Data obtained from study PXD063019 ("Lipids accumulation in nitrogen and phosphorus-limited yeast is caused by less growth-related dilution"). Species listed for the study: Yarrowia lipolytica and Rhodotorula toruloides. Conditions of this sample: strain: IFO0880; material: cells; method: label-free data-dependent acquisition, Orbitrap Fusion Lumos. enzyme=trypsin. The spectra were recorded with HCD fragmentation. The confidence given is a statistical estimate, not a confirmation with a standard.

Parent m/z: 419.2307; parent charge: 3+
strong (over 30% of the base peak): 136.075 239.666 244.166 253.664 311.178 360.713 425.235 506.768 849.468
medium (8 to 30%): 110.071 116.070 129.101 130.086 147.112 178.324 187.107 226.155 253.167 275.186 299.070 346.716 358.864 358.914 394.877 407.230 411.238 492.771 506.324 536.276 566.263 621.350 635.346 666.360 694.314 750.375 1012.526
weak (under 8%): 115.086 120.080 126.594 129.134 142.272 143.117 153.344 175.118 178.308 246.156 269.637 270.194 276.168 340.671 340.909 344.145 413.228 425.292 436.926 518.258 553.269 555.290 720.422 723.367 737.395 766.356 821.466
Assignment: LRVHDVEYPK
Estimated confidence: 0.99
Close rivals: n/a
Modifications: none; Chemical formula: C57H90N16O16; Calculated mass: 1254.6721 Da; Intensity explained: 66%; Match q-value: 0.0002; Precursor neutral mass: 1254.670 Da; Residues whose order the peaks leave open: L1-R2, V3-H4
Fragment matches: 147.11 = y1 +K; 244.17 = y2 +P; 407.23 = y3 +Y; 536.28 = y4 +E; 635.35 = y5 +V; 750.38 = y6 +D; 270.19 = b2 +LR; 506.32 = b4 +VH; 253.66 = b4^2+; 621.35 = b5 +D; 311.18 = b5^2+; 720.42 = b6 +V; 360.71 = b6^2+; 849.47 = b7 +E; 425.24 = b7^2+; 1012.53 = b8 +Y; 506.77 = b8^2+; 555.29 = b9^2+ +P; 129.10 = y1-H2O; 130.09 = y1-NH3; 226.16 = y2-H2O; 518.26 = y4-H2O; 253.17 = b2-NH3; 126.59 = b2-H2O^2+; 821.47 = a7; 413.23 = parent-H2O^3+; 344.15 = internal DVE; 110.07 = immonium H; 136.08 = immonium Y